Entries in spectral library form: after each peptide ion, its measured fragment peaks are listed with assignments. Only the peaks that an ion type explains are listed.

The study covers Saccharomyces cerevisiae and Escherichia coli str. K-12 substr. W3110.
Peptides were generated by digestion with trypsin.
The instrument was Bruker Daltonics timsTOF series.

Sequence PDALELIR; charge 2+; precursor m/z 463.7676
BEGIN PEAKS
829.475;999 (y7)
714.448;723 (y6)
643.411;200 (y5)
626.386;79 (y5-NH3)
530.327;274 (y4)
401.286;158 (y3)
314.173;51 (int(ALE))
284.126;158 (b3)
END PEAKS
P(correct): 0.99

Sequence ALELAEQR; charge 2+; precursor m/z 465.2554
BEGIN PEAKS
745.385;999 (y6)
727.373;124 (y6-H2O)
616.337;723 (y5)
503.257;461 (y4)
486.235;70 (y4-NH3)
432.216;218 (y3)
414.211;84 (y3-H2O)
303.176;67 (y2)
286.153;147 (y2-NH3)
285.168;79 (y2-H2O)
END PEAKS
P(correct): 0.99

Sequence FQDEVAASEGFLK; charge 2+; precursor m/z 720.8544
BEGIN PEAKS
1166.569;299 (y11 M+1)
1165.568;261 (y11)
921.509;272 (y9)
822.431;999 (y8)
680.357;264 (y6)
638.811;148 (y12-NH3 2+)
638.311;109 (y12-H2O 2+)
583.301;108 (y11 2+)
520.195;293 (b4)
391.162;265 (b3)
276.135;128 (b2)
260.202;105 (y2)
END PEAKS
P(correct): 0.99

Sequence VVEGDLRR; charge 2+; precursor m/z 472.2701
BEGIN PEAKS
943.531;999 (parent)
844.462;808 (y7)
827.437;383 (y7-NH3)
769.419;127 (b7)
745.395;548 (y6)
728.367;949 (y6-NH3)
727.381;183 (y6-H2O)
616.355;620 (y5)
559.336;79 (y4)
542.305;125 (y4-NH3)
444.305;259 (y3)
427.279;327 (y3-NH3)
END PEAKS
P(correct): 0.99